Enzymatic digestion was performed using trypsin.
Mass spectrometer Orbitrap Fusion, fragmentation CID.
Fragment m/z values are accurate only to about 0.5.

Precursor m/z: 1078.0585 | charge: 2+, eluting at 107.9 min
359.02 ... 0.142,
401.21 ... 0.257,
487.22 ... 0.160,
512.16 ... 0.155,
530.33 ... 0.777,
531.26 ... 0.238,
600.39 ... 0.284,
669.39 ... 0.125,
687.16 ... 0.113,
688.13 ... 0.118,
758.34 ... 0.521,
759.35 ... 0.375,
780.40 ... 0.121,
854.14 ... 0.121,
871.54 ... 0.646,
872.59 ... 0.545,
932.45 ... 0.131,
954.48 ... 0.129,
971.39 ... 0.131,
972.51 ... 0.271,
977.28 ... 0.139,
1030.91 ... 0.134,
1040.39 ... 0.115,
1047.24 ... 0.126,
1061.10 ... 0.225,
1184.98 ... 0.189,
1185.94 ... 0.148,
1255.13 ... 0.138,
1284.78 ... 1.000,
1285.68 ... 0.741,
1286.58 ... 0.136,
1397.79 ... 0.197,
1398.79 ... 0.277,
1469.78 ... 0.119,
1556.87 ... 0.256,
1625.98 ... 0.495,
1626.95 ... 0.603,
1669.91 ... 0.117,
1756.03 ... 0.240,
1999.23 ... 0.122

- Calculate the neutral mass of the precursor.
  Taking the proton mass 1.00728 off the m/z and then multiplying by 2 gives 2154.102 Da.

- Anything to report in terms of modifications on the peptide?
  Yes, it carries a TMT 6/10/11-plex tag on the N-terminus.

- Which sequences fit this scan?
  (tmt)-EQLSALPSENVLDEPER
Estimated confidence: 0.99

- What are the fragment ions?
  b1 at 359.02, y3 at 401.21, b2 at 487.22, y4-H2O at 512.16, y4 at 530.33, y4 isotope at 531.26, b3 at 600.39, b4-H2O at 669.39, b4 at 687.16, y6 or b5 at 758.34, b6 at 871.54, y8-NH3 at 954.48, y8 at 971.39, y11 at 1284.78, y11 isotope at 1285.68, y12 or b11 at 1397.79, b13 at 1625.98, b13 isotope at 1626.95

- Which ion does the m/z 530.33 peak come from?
  The ion observed at m/z 530.33 is y4. It represents the last 4 residues (EPER), charge 1+.

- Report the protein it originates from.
  Mannose-1-phosphate guanylyltransferase (PAPYR_3504, A0ABQ8URW0), residues 92 to 108.

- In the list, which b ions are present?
  b1, b2, b3, b4, b6 and b13.